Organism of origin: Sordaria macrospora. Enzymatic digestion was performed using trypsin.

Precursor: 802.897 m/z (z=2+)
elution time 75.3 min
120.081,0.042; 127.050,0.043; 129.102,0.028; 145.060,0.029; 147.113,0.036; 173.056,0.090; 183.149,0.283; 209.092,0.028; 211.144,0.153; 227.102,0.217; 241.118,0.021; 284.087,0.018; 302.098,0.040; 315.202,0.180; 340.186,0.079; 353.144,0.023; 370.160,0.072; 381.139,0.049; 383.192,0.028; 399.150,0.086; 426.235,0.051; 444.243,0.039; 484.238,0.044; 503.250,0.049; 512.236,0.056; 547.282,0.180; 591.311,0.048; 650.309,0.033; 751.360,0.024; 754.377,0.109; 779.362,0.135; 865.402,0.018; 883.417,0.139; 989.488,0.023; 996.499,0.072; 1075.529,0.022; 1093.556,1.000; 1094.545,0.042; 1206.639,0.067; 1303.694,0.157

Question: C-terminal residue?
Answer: K = lysine.

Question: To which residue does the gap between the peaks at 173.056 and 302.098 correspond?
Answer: The observed gap, 129.042, agrees with the residue mass of glutamate (E), 129.043.

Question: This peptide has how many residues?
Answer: Peptide length = 14 residues.

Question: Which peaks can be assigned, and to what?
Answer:
147.113	y1+ +K
315.202	y3+ +PA
444.243	y4+ +E
591.311	y5+ +F
754.377	y6+ +Y
883.417	y7+ +E
996.499	y8+ +L
1093.556	y9+ +P
547.282	y9++
1206.639	y10+ +L
1303.694	y11+ +P
173.056	b2+ +GD
302.098	b3+ +E
399.150	b4+ +P
512.236	b5+ +L
129.102	y1-H2O+
426.235	y4-H2O+
865.402	y7-H2O+
284.087	b3-H2O+
381.139	b4-H2O+
145.060	a2+
484.238	a5+
183.149	internal PL-CO
209.092	internal EP-H2O
211.144	internal PL
227.102	internal EP
340.186	internal EPL
503.250	internal PLEY
779.362	internal PLEYFE
120.081	imm(F)

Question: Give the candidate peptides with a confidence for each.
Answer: GDEPLPLEYFEPAK (prob. 99%)

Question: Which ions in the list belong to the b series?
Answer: b2, b3, b4 and b5.

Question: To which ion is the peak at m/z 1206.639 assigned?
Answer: At m/z 1206.639: y10+, corresponding to the last 10 residues (LPLEYFEPAK), charge 1+.

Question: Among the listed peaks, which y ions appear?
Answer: y1, y3, y4, y5, y6, y7, y8, y9, y10 and y11.

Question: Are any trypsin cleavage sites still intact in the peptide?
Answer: Missed sites: 0.